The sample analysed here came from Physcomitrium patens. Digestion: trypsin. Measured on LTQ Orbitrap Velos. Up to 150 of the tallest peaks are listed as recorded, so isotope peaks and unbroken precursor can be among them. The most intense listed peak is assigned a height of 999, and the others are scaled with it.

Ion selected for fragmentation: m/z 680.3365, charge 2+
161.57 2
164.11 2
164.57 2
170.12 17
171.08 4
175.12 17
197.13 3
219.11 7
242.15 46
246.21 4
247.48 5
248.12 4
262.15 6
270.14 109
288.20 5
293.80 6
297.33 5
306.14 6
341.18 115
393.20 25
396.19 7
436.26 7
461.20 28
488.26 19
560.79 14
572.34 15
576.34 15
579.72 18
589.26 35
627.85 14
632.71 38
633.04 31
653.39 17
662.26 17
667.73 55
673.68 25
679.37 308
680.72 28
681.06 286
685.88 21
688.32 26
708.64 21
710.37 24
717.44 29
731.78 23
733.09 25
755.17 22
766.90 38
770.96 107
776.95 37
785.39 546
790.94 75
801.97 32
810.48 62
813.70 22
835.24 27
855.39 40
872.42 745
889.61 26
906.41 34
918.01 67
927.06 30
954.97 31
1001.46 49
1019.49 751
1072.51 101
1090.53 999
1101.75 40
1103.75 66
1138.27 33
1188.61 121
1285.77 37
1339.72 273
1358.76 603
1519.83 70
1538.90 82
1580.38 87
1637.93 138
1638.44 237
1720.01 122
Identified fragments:
175.12: y1 +R
589.26: y5
785.39: y7 +PV
393.20: y7 2+
872.42: y8 +S
1019.49: y9 +F
1090.53: y10 +A
171.08: b2 +(+42.01)-AG
270.14: b3 +V
341.18: b4 +A
855.39: y8-NH3
1072.51: y10-H2O
242.15: a3
197.13: PV internal
306.14: AFS internal
Matches:
#1 (+42.01)-AGVAFSPVQNGDR [0.99]
Mods: acetylation on the N-terminus | Elemental formula: C58H90N18O20 | Precursor error: +0.4 ppm | Bonds covered: 7 of 12 | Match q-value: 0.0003 | Precursor neutral mass: 1358.658 Da